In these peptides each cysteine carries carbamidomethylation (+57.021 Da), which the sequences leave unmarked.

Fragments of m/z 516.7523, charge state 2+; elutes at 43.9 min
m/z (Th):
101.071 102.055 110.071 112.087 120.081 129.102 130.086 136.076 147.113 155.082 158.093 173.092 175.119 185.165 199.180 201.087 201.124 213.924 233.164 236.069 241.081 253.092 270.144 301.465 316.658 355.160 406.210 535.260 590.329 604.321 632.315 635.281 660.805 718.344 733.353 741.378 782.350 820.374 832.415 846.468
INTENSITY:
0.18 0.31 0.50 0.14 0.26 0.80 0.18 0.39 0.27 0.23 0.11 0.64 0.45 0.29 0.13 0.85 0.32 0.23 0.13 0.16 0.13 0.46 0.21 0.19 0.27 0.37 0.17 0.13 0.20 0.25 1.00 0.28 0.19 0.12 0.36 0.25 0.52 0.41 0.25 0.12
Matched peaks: Q immonium 101.071; E immonium 102.055; y1-H2O 129.102; y1-NH3 130.086; y1 147.113; a2 173.092; b2 201.087; y5^2 316.658; internal PEQ 355.160; y3 406.210; y4 535.260; y5 632.315; y6 733.353; y7 832.415
Proposed sequence: AEVTPEQMK
Match confidence: 0.99
Mods: none; Elemental formula: C43H73N11O16S; Precursor mass error: -5.5 ppm; Intensity explained: 46%; Bonds covered: 6 of 8; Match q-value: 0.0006; Observed mass: 1031.490 Da; Residues the ladder does not order: A1-E2, Q7-M8

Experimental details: Sample: Sus scrofa domesticus. Digestion protease: trypsin. For these measurements the instrument was Q Exactive HF and fragmentation was done by HCD.